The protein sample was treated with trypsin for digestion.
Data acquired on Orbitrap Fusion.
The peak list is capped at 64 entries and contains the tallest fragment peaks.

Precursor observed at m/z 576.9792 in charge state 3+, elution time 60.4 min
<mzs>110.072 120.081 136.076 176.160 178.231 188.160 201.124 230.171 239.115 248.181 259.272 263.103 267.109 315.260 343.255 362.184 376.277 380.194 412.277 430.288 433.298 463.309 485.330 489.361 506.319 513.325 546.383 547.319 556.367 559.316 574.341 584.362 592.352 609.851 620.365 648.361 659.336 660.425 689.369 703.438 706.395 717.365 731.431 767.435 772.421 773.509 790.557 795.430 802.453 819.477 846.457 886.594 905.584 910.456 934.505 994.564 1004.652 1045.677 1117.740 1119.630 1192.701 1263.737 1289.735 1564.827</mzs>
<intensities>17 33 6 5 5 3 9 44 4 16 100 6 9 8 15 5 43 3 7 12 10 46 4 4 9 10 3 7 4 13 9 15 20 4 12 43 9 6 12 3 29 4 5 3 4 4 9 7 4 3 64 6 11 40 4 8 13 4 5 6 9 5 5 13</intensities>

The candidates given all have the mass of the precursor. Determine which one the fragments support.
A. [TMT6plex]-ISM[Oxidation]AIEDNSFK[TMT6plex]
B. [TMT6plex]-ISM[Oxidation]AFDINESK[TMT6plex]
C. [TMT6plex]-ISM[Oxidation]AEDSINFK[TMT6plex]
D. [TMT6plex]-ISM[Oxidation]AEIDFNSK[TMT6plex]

Option B. b and y ions matched in the spectrum: 4 for A, 11 for B, 4 for C and 5 for D.

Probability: 99%
Assignments: {"120.081": "imm F", "230.171": "intact tag", "263.103": "int FD", "315.260": "a1", "343.255": "b1", "376.277": "y1", "412.277": "b2-H2O", "430.288": "b2", "463.309": "y2", "513.325": "b3-CH4SO", "559.316": "b3-H2O", "574.341": "y3-H2O", "584.362": "b4-CH4SO", "592.352": "y3", "620.365": "a4", "648.361": "b4", "689.369": "y4-NH3", "706.395": "y4", "731.431": "b5-CH4SO", "767.435": "a5", "795.430": "b5", "802.453": "y5-NH3", "819.477": "y5", "846.457": "b6-CH4SO", "910.456": "b6", "934.505": "y6"}